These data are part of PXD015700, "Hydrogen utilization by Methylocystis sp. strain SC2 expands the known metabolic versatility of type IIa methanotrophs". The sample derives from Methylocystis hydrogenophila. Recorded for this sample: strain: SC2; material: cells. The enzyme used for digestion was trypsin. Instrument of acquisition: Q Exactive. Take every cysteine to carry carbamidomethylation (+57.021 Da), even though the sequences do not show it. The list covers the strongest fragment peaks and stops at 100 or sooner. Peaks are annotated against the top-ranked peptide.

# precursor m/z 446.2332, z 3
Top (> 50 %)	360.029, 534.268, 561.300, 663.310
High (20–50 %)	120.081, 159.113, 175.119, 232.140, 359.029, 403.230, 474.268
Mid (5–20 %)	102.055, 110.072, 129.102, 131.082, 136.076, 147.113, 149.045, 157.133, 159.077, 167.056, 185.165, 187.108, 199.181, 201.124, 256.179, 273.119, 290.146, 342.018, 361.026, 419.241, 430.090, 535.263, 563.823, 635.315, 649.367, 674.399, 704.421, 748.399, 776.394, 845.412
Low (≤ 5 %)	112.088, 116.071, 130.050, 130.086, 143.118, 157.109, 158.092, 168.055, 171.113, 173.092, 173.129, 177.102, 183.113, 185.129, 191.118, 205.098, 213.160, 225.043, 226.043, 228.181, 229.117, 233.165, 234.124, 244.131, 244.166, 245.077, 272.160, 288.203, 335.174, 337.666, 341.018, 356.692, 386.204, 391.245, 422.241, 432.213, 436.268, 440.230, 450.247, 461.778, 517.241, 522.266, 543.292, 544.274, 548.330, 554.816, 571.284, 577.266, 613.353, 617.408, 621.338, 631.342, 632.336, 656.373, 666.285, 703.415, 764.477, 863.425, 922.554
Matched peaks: {"y1 +R": 175.119, "y2 +D": 290.146, "y3 +L": 403.230, "y4 +A": 474.268, "y5 +S": 561.300, "b2 +RV": 256.179, "b3 +Y": 419.241, "b4 +D": 534.268, "b5 +E": 663.310, "b6 +L": 776.394, "b7 +S": 863.425, "b7++": 432.213, "y1-H2O": 157.109, "y1-NH3": 158.092, "y2-NH3": 273.119, "y3-NH3": 386.204, "y5-H2O": 543.292, "y5-NH3": 544.274, "y6-H2O": 656.373, "b2-NH3++": 120.081, "b4-NH3": 517.241, "b7-H2O": 845.412, "a2": 228.181, "a3": 391.245, "a5": 635.315, "a6": 748.399, "p-H2O+++": 440.230, "internal SA-CO": 131.082, "internal AL-CO": 157.133, "internal SA": 159.077, "internal LS-CO": 173.129, "internal LS-H2O": 183.113, "internal AL": 185.129, "internal LS": 201.124, "internal LD": 229.117, "internal DE": 245.077, "internal LSA": 272.160, "E immonium": 102.055, "R-NH3 immonium": 112.088, "Y immonium": 136.076}
Best candidate: RVYDELSALDR [very high]
PTMs: none; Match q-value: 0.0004; Precursor neutral mass: 1335.678 Da